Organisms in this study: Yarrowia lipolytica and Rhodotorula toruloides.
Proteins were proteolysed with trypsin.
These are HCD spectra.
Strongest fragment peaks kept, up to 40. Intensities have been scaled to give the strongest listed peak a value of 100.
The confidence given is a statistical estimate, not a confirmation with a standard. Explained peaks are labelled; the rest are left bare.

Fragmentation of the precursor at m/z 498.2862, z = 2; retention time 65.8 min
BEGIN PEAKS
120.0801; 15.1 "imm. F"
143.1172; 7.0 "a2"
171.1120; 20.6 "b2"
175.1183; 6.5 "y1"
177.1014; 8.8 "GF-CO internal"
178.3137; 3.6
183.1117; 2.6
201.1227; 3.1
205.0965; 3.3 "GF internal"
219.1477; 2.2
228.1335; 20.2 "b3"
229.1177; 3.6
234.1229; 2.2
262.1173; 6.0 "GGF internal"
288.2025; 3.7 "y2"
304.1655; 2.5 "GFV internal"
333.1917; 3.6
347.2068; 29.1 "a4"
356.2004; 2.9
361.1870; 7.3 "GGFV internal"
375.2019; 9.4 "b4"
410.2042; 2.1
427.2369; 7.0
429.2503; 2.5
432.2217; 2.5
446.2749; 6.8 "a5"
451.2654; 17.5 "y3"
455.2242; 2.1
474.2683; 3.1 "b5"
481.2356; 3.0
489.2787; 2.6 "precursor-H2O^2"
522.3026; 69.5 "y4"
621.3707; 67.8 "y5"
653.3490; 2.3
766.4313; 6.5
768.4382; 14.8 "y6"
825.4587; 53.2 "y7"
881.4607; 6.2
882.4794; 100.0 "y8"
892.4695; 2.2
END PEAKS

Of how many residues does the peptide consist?
The peptide is 9 residues long.

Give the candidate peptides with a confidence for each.
LGGFVAYLR (confidence 99%)

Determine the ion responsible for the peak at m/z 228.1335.
m/z 228.1335 represents b3, namely the first 3 residues (LGG), charge 1+.

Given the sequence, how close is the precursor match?
The calculated m/z equals 498.2873; accordingly, the error equals -2.2 ppm.

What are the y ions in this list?
y1, y2, y3, y4, y5, y6, y7 and y8.

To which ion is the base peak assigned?
The signal at m/z 882.4794 corresponds to y8, namely the last 8 residues (GGFVAYLR), charge 1+.